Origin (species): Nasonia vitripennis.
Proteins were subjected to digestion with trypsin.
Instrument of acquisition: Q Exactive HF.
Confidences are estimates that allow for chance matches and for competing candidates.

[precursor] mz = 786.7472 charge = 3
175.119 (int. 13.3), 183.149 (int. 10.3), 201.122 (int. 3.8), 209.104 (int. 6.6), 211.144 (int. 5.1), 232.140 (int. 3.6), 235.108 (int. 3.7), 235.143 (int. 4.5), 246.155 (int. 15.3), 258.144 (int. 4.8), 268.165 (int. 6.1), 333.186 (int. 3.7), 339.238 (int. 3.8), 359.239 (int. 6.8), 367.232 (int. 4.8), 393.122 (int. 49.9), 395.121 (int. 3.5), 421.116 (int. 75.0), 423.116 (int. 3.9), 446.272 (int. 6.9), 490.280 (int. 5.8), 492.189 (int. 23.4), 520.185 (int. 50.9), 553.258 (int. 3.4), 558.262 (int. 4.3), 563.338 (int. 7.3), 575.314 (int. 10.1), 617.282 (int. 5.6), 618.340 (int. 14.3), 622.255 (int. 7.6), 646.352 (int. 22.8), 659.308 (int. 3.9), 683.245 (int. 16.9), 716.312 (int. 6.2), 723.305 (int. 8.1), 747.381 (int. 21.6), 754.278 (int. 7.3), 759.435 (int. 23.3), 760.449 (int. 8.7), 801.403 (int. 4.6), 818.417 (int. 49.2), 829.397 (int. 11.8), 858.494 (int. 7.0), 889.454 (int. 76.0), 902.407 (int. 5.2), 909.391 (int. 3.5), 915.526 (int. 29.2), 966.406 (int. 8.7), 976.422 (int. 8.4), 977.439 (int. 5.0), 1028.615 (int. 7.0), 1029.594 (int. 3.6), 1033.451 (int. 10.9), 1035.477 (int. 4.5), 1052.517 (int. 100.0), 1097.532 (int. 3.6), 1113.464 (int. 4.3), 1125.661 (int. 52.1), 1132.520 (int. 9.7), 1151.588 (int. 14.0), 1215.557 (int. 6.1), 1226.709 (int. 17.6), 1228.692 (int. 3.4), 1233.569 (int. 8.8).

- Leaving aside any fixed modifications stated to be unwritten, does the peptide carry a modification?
  Yes, report oxidation on M8.

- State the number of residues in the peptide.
  Residues: 22.

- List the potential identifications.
  1. AHGWTYLM(+15.99)GVTPLGVLAELTGR, 99%

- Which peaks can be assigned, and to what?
  1125.661 -> y11, 915.526 -> y9, 759.435 -> y7, 646.352 -> y6, 1226.709 -> y12, 175.119 -> y1, 829.397 -> b7, 1033.451 -> b9, 575.314 -> y5, 1132.520 -> b10, 1233.569 -> b11, 976.422 -> b8, 563.338 -> y11^2+, 858.494 -> y8, 1028.615 -> y10, 446.272 -> y4, 209.104 -> b2, 716.312 -> b6, 268.165 -> PLG internal, 1215.557 -> b11-H2O, 617.282 -> b11^2+, 258.144 -> GVT internal, 367.232 -> PLGV internal, 801.403 -> a7, 333.186 -> y3, 232.140 -> y2, 553.258 -> b5

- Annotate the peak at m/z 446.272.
  That's y4 at m/z 446.272, in other words the last 4 residues (LTGR), charge 1+.

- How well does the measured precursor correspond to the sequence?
  Theoretical m/z 786.7473; mass error -0.2 ppm.

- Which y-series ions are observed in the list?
  y1, y2, y3, y4, y5, y6, y7, y8, y9, y10, y11 and y12.